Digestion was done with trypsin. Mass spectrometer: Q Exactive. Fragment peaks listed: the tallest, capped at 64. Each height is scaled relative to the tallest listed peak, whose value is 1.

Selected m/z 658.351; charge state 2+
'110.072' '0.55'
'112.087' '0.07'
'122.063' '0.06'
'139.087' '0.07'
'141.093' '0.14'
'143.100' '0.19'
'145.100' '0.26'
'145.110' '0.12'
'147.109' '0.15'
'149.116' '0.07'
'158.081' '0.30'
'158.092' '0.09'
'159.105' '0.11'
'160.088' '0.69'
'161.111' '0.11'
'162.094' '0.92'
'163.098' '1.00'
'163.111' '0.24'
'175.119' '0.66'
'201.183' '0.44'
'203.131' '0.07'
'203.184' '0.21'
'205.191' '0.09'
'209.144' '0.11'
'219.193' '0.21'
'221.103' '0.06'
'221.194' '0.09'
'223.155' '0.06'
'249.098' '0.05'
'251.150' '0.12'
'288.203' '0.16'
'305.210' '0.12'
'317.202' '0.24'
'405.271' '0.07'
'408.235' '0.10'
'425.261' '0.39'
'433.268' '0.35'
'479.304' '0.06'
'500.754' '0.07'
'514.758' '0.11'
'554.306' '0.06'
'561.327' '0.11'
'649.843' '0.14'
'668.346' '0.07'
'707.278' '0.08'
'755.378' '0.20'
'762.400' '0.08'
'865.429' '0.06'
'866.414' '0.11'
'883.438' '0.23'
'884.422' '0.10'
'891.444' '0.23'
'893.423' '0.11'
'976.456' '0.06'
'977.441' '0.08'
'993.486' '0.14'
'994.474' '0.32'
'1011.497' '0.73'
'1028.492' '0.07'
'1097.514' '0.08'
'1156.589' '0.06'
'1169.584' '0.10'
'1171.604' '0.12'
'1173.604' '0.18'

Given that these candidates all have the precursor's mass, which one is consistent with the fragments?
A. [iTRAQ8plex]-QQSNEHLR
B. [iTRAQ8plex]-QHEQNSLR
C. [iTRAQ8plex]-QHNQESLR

[iTRAQ8plex]-QQSNEHLR, choice A. Per candidate, the matched b and y ions number 13 for A, 6 for B and 6 for C.

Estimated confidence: 99%
Ion assignments: 175.12: y1, 288.20: y2, 425.26: y3, 554.31: y4, 668.35: y5, 755.38: y6, 883.44: y7, 433.27: b1, 561.33: b2, 762.40: b4, 891.44: b5, 1028.49: b6, 514.76: b6 2+, 158.09: y1-NH3, 408.24: y3-NH3, 865.43: y7-H2O, 866.41: y7-NH3, 405.27: a1, 649.84: precursor-NH3 2+, 110.07: immonium H, 112.09: immonium R-NH3, 305.21: tag ion